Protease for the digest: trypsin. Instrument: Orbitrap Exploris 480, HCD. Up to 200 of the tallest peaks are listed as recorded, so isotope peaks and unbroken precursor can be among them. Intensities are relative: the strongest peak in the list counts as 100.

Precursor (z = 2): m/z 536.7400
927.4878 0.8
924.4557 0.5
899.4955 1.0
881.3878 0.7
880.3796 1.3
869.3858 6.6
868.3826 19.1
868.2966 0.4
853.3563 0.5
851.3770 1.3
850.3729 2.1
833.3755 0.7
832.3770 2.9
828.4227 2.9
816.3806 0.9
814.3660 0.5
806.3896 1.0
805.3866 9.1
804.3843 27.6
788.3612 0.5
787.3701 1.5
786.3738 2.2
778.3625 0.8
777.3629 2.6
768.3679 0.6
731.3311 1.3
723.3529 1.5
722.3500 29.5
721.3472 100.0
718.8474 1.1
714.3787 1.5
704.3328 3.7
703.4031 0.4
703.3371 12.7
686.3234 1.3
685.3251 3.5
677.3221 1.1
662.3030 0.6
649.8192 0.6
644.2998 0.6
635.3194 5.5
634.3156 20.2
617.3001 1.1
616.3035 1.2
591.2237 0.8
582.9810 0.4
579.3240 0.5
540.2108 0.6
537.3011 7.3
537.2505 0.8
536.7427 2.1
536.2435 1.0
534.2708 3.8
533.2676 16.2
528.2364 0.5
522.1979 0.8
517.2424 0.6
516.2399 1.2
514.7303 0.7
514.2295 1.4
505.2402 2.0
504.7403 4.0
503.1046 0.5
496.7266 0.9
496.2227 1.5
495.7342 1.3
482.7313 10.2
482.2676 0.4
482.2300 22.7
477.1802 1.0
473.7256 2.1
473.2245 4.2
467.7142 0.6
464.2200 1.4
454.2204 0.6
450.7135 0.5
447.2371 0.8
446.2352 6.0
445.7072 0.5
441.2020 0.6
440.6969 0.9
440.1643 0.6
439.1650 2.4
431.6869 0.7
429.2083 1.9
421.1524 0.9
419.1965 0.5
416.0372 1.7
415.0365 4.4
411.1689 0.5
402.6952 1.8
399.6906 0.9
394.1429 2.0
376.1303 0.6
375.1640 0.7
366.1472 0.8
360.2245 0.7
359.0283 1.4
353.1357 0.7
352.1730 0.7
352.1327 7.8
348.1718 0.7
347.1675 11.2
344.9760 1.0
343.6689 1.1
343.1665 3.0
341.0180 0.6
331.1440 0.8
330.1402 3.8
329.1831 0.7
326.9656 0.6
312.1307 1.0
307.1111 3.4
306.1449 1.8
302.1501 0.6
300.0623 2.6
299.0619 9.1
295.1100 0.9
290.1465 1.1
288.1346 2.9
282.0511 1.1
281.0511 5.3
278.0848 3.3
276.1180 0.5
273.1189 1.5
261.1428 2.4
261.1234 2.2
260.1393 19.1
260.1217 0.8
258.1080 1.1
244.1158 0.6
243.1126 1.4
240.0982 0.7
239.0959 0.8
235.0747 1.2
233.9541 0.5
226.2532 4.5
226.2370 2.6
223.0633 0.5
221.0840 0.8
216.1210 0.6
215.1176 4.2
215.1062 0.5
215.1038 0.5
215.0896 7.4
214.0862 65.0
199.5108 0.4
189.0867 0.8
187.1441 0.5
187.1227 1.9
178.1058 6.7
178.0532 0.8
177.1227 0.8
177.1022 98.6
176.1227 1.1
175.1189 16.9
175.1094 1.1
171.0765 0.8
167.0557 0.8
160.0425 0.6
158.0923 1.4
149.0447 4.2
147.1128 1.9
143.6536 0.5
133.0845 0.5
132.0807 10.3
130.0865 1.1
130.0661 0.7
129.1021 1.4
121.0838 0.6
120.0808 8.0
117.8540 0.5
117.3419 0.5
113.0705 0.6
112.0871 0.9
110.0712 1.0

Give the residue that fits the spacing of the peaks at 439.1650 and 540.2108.
The gap amounts to 101.0458; the matching residue is threonine (T) at residue mass 101.0477.

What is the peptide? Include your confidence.
(cam)-FM(ox)STSVGDR
Posterior probability: 90%

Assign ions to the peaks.
175.1189 = y1; 290.1465 = y2; 347.1675 = y3; 446.2352 = y4; 533.2676 = y5; 634.3156 = y6; 721.3472 = y7; 868.3826 = y8; 352.1327 = b2; 439.1650 = b3; 540.2108 = b4; 158.0923 = y1-NH3; 273.1189 = y2-NH3; 330.1402 = y3-NH3; 429.2083 = y4-NH3; 215.1062 = y4-NH3++; 516.2399 = y5-NH3; 616.3035 = y6-H2O; 703.3371 = y7-H2O; 352.1730 = y7-H2O++; 804.3843 = y8-CH4SO; 850.3729 = y8-H2O; 288.1346 = b2-CH4SO; 375.1640 = b3-CH4SO; 421.1524 = b3-H2O; 522.1979 = b4-H2O; 177.1022 = a1; 411.1689 = a3; 504.7403 = precursor-CH4SO++; 536.7427 = precursor++; 171.0765 = ST-H2O internal; 189.0867 = ST internal; 235.0747 = M(ox)S internal; 258.1080 = STS-H2O internal; 276.1180 = STS internal; 112.0871 = immonium R-NH3; 120.0808 = immonium F; 121.0838 = immonium F iso1; 176.1227 = y1 iso1; 178.1058 = a1 iso1; 331.1440 = y3-NH3 iso1; 348.1718 = y3 iso1; 353.1357 = b2 iso1; 440.1643 = b3 iso1; 447.2371 = y4 iso1; 505.2402 = precursor-CH4SO++ iso1; 517.2424 = y5-NH3 iso1; 534.2708 = y5 iso1; 635.3194 = y6 iso1; 722.3500 = y7 iso1; 723.3529 = y7 iso2; 805.3866 = y8-CH4SO iso1; 806.3896 = y8-CH4SO iso2; 851.3770 = y8-H2O iso1; 869.3858 = y8 iso1